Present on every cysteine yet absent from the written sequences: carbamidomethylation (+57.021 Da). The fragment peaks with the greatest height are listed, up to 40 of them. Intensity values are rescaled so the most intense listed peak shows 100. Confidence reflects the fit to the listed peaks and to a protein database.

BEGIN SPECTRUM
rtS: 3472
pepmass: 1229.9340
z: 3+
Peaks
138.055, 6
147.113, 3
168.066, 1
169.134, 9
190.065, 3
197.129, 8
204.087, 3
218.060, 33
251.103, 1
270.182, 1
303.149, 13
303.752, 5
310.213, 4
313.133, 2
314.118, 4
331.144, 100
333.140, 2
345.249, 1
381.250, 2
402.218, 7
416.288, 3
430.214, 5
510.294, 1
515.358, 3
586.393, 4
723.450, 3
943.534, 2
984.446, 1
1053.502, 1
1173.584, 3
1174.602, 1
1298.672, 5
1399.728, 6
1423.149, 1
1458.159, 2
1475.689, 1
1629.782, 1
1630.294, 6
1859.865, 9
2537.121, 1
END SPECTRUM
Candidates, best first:
#1 CGLVPVLAENYETRPGSACVDTPEEGYHAVAVVK | highly likely
Elemental formula: C160H251N43O53S2 | Calculated mass: 3686.7709 Da | Share of listed intensity explained: 82% | Bonds covered: 12 of 33 | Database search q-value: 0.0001 | Protein match: Serotransferrin (TF, A0A5F5PPA5) | Residues: 427-460 | Neutral mass: 3686.780 Da
Assigned peaks: y1 +K 147.113, y3 +VV 345.249, y4 +A 416.288, y5 +V 515.358, y6 +A 586.393, y7 +H 723.450, y9 +GY 943.534, y12 +PEE 1298.672, y13 +T 1399.728, y30²⁺ 1629.782, b2 +CG 218.060, b3 +L 331.144, b4 +V 430.214, b3-H2O 313.133, a2 190.065, a3 303.149, a4 402.218, int VP-CO 169.134, int VP 197.129, int GLV 270.182, int LVP 310.213, int PVLA 381.250, int PVLAE 510.294

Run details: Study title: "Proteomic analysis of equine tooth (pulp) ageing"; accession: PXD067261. The sample was obtained from Equus caballus. Sample conditions: material: dental pulp of cheek tooth; extract: guanidine hydrochloride extract. Protease for the digest: trypsin. Tandem mass spectra were obtained on Q Exactive HF.